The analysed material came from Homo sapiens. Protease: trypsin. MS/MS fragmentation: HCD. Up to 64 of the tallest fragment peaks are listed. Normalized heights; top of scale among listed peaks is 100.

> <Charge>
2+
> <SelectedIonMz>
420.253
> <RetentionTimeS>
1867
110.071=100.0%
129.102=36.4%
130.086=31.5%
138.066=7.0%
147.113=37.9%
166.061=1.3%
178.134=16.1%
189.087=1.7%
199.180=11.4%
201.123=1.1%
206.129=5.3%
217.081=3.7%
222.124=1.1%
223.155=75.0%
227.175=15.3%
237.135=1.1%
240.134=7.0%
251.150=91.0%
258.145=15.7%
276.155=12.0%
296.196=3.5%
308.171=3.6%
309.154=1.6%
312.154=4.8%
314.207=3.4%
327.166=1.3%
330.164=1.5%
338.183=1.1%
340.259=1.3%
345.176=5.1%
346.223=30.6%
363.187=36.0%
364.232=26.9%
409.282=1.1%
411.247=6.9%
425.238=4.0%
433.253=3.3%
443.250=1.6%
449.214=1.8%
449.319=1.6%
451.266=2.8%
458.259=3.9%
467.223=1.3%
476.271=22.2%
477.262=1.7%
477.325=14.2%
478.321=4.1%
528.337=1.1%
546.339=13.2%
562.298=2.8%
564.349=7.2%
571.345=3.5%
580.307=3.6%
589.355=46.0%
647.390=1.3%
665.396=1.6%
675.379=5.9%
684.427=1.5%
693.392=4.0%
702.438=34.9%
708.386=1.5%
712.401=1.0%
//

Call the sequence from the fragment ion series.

The precursor, m/z 420.253 with charge state 2+, has neutral mass 838.491 Da.

y ions, from the C-terminus, starting at water plus a proton (19.018):
y1 147.113: +128.095 = K
y2 276.155: +129.042 = E
y3 363.187: +87.032 = S
y4 476.271: +113.084 = L/I
y5 589.355: +113.084 = L/I
y6 702.438: +113.083 = L/I
The gap from the last y ion to the whole peptide (MH+) is 137.06, which corresponds to H

From the N-terminus, the b series, with one proton (1.007) as its origin:
b2 251.150: +250.143 = a gap (could be H + L/I, in either order)
b3 364.232: +113.082 = L/I
b5 564.349: +200.117 = a gap (could be L/I + S, or T + V, in either order)
b6 693.392: +129.043 = E
Last b ion to whole peptide (MH+, less water): 128.10 = K

The peptide assignment is HLILSEK, for which the calculated mass is 838.491 Da. These steps cannot tell L from I.

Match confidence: secure
Peak identities: y1 (147.11); y2 (276.16); y3 (363.19); y4 (476.27); y5 (589.36); y6 (702.44); b2 (251.15); b3 (364.23); b5 (564.35); b6 (693.39); y1-H2O (129.10); y1-NH3 (130.09); y2-H2O (258.15); y3-H2O (345.18); y4-H2O (458.26); y5-H2O (571.35); y6-H2O (684.43); b3-H2O (346.22); b5-H2O (546.34); b6-H2O (675.38); a2 (223.16); a6 (665.40); prec-H2O 2+ (411.25); int(SE-CO) (189.09); int(LI-CO) (199.18); int(LS) (201.12); int(SE) (217.08); int(LI) (227.18); int(ILS-H2O) (296.20); int(LSE-H2O) (312.15); int(ILS) (314.21); int(LSE) (330.16); int(LIL) (340.26); int(ILSE) (443.25); imm(H) (110.07)